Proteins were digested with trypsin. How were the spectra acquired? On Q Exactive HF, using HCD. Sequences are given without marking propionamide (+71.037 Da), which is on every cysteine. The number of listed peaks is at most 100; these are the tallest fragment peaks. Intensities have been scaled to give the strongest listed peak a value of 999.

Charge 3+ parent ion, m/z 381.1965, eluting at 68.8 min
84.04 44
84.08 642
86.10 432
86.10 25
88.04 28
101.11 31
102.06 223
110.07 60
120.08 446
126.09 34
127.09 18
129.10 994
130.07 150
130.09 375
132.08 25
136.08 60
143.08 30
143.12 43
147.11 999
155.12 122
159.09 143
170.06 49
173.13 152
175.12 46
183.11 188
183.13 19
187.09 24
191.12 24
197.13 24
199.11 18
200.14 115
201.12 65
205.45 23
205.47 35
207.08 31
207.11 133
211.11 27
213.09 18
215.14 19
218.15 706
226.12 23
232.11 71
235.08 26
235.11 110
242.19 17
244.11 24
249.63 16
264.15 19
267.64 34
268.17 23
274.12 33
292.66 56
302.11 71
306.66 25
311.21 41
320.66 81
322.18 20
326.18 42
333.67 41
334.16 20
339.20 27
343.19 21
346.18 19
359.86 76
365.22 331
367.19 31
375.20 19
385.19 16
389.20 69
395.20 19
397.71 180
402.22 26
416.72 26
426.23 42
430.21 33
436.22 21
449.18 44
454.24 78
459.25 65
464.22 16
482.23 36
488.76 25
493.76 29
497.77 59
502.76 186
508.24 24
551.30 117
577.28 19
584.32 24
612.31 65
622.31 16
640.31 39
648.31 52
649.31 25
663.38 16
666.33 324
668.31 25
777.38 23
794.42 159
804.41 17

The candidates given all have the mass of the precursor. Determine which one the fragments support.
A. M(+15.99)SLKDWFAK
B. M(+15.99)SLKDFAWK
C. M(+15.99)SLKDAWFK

Pick A, M(+15.99)SLKDWFAK. b and y ion matches: 11 for A, 8 for B and 8 for C.

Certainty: confident, 99%
Annotation: 84.08 imm K-NH3, 86.10 imm L/I, 88.04 imm D, 101.11 imm K, 120.08 imm F, 129.10 y1-H2O+, 130.09 y1-NH3+, 147.11 y1+, 159.09 imm W, 183.11 y3++, 200.14 y2-H2O+, 201.12 y2-NH3+, 207.08 a2+, 218.15 y2+, 235.08 b2+, 242.19 int. LK, 267.64 y4-NH3++, 274.12 int. DW-CO, 302.11 int. DW, 333.67 y5++, 359.86 precursor-CH4SO+++, 365.22 y3+, 389.20 y6-NH3++, 397.71 y6++, 430.21 int. KDW, 449.18 int. DWF, 488.76 y8-H2O++, 497.77 y8++, 551.30 y4+, 577.28 int. KDWF, 648.31 y5-H2O+, 666.33 y5+, 794.42 y6+